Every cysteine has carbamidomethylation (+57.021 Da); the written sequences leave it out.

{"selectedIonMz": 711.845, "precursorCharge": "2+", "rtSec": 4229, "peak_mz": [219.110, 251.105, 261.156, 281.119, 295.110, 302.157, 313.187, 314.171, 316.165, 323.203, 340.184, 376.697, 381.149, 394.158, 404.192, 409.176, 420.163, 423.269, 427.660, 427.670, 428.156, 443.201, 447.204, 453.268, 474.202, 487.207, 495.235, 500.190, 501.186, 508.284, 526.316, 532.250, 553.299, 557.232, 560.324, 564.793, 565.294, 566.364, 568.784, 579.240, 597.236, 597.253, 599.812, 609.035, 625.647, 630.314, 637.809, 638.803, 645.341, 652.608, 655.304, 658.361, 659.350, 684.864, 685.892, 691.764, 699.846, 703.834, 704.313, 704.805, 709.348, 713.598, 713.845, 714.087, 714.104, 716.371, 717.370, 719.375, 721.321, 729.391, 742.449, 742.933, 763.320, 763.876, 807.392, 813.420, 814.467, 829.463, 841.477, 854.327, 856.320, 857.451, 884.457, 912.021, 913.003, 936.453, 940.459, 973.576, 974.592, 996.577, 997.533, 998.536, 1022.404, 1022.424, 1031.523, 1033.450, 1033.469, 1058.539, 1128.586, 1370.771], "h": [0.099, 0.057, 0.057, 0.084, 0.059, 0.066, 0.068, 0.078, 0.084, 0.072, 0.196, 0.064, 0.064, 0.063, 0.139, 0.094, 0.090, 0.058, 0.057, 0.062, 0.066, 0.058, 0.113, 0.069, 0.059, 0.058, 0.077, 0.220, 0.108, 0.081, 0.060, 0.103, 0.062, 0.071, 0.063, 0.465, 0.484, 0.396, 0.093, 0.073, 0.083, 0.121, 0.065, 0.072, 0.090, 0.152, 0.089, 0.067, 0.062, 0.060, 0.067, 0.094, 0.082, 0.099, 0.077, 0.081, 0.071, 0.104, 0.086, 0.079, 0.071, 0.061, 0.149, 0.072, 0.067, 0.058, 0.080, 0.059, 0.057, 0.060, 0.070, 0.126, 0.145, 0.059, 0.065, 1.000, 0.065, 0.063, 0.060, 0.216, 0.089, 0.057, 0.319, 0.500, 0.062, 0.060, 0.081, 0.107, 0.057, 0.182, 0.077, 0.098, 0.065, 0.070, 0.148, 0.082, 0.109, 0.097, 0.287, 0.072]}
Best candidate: YMPFAPAIQTFH
Estimated probability: 99%
Also possible: -
Mods: none
Molecular formula: C69H95N15O16S
Share of listed intensity explained: 31%
Organism: Homo sapiens
Residues the ladder does not order: A7-I8, T10-H12
Labelled peaks: 295.110 b2, 313.187 int. AIQ, 316.165 int. PFA, 404.192 y3, 447.204 int. MPFA, 532.250 y4, 564.793 y10^2, 565.294 y10^2 M+1, 630.314 y11^2, 716.371 y6, 813.420 y7, 884.457 y8, 1031.523 y9, 1128.586 y10

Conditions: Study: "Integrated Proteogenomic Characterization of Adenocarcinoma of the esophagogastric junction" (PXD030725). The sample material stems from Homo sapiens. Proteomic and phosphoproteomic profiling of esophagogastric junction adenocarcinoma tumors and paired normal adjacent tissues from patients. The design supports tumor versus normal adjacent tissue comparisons and comparison of proteomic subtypes among tumors. Protein digestion was performed with trypsin. Measurements were performed with autoflex as the instrument.